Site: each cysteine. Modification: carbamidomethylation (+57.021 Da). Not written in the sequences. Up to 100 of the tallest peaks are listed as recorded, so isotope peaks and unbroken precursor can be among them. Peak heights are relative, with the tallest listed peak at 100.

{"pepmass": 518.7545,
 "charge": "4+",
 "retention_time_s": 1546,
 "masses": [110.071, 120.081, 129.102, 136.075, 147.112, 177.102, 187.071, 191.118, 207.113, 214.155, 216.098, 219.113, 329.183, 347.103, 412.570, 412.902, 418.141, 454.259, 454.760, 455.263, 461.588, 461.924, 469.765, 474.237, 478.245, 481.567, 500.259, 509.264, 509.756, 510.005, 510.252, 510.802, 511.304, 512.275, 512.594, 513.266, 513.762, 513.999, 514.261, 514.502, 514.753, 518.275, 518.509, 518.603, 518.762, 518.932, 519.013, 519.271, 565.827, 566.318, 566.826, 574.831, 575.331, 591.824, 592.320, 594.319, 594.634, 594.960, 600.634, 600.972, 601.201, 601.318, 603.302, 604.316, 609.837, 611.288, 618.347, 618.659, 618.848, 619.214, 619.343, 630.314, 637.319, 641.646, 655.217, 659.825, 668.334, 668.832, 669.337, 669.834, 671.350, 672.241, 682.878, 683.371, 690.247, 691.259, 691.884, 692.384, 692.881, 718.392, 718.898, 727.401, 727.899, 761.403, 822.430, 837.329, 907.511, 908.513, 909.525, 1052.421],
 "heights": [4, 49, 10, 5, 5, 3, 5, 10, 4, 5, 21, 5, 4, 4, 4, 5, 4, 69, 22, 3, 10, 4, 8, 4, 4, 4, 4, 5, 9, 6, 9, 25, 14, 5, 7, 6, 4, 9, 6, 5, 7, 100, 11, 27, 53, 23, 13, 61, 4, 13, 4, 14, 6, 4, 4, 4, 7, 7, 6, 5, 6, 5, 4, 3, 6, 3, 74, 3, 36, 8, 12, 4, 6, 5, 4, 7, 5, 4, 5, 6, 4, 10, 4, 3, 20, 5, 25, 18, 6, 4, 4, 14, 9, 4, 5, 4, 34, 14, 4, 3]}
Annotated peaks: 147.112 y1 +K, 907.511 y8, 454.259 y8^2, 510.802 y9^2 +I, 574.831 y10^2 +Q, 618.347 y11^2 +S, 412.570 y11^3, 691.884 y12^2 +F, 461.588 y12^3, 727.401 y13^2 +A, 600.634 y16^3 +CGE, 619.214 b6, 690.247 b7 +A, 837.329 b8 +F, 1052.421 b10 +SQ, 129.102 y1-H2O, 566.318 y10-NH3^2, 609.837 y11-NH3^2, 682.878 y12-H2O^2, 683.371 y12-NH3^2, 718.392 y13-H2O^2, 718.898 y13-NH3^2, 601.201 b6-H2O, 672.241 b7-H2O, 187.071 internal GE, 191.118 internal AF-CO, 216.098 internal SQ, 219.113 internal AF, 329.183 internal SQI, 347.103 internal CGE, 418.141 internal CGEA, 519.271 internal PGHNL, 110.071 Imm-H, 120.081 Imm-F, 412.902 y11^3 13C, 454.760 y8^2 13C, 455.263 y8^2 13C2, 461.924 y12^3 13C, 511.304 y9^2 13C, 575.331 y10^2 13C, 600.972 y16^3 13C, 618.848 y11^2 13C, 692.384 y12^2 13C, 692.881 y12^2 13C2, 727.899 y13^2 13C, 908.513 y8 13C, 909.525 y8 13C2
Peptide: GSQCGEAFSQIPGHNLNKK
Reliability: 99%
PTMs: only the fixed ones
Mass error: -0.8 ppm
Bond coverage: 8 of 18
Order taken from the database: G1-Q3, C4-E6, P12-K18

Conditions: Conditions of this sample: run type: standard. MS/MS fragmentation: HCD. The sample consists of synthetic peptides.